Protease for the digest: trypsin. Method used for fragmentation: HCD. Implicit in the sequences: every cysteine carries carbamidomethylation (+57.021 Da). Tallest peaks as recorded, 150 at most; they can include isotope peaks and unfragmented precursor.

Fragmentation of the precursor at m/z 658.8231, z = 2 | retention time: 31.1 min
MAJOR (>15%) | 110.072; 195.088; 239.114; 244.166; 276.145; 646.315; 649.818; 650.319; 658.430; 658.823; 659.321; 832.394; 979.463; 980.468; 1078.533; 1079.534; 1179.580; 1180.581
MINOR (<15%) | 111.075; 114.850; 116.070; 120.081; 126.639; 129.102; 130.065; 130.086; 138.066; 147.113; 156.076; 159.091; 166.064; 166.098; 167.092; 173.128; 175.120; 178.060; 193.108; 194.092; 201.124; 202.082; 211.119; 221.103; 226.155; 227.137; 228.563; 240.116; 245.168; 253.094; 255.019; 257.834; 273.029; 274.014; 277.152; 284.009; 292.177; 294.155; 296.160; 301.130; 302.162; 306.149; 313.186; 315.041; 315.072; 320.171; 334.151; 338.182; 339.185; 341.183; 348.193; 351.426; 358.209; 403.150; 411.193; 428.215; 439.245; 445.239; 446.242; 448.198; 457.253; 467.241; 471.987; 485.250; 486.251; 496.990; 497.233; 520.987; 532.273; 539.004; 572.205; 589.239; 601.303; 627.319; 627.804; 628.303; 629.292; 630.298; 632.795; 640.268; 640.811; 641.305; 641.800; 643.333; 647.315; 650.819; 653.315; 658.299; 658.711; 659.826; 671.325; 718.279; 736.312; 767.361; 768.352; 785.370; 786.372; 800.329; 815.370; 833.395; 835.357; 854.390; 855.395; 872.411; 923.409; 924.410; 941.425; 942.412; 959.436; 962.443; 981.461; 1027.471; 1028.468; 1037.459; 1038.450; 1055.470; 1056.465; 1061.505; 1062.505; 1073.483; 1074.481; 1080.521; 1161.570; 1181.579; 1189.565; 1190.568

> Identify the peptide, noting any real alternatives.
1. HTVFWNSSNPK | near certain

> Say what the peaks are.
649.818 = precursor-H2O++; 110.072 = H immonium; 650.319 = precursor-H2O++ M+1; 239.114 = b2; 659.321 = precursor++ M+1; 1078.533 = y9; 658.823 = precursor++; 244.166 = y2; 979.463 = y8; 1179.580 = y10; 1079.534 = y9 M+1; 832.394 = y7; 980.468 = y8 M+1; 1180.581 = y10 M+1; 646.315 = y6; 226.155 = y2-H2O; 1055.470 = b9-H2O; 650.819 = precursor-H2O++ M+2; 1073.483 = b9; 532.273 = y5; 211.119 = a2; 338.182 = b3; 485.250 = b4; 358.209 = y3; 129.102 = y1-H2O; 1056.465 = b9-H2O M+1; 341.183 = y3-NH3; 221.103 = b2-H2O; 147.113 = y1; 833.395 = y7 M+1; 445.239 = y4; 320.171 = b3-H2O; 659.826 = precursor++ M+2; 1074.481 = b9 M+1; 245.168 = y2 M+1; 159.091 = W immonium; 628.303 = y6-H2O; 240.116 = b2 M+1; 457.253 = a4; 467.241 = b4-H2O; 173.128 = internal-TV-CO; 671.325 = b5; 1161.570 = y10-H2O; 785.370 = b6; 815.370 = y7-NH3; 428.215 = y4-NH3; 647.315 = y6 M+1; 941.425 = b8-H2O; 301.130 = internal-WN; 448.198 = internal-FWN; 629.292 = y6-NH3; 854.390 = b7-H2O; 768.352 = b6-NH3; 1181.579 = y10 M+2; 1061.505 = y9-NH3; 111.075 = H immonium M+1; 643.333 = a5; 1062.505 = y9-NH3 M+1; 942.412 = b8-NH3; 202.082 = internal-NS; 959.436 = b8; 962.443 = y8-NH3; 348.193 = internal-TVF; 653.315 = b5-H2O; 201.124 = internal-TV; 120.081 = F immonium; 486.251 = b4 M+1; 767.361 = b6-H2O; 339.185 = b3 M+1; 786.372 = b6 M+1; 446.242 = y4 M+1; 872.411 = b7; 855.395 = b7-H2O M+1; 227.137 = y2-NH3; 130.086 = y1-NH3

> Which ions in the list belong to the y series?
y1, y2, y3, y4, y5, y6, y7, y8, y9 and y10.

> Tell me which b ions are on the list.
b2, b3, b4, b5, b6, b7, b8 and b9.

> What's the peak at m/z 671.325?
m/z 671.325 corresponds to b5, i.e. the first 5 residues (HTVFW), charge 1+.

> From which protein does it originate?
Ephrin-A1 (EFNA1, P20827), residues 21 to 31.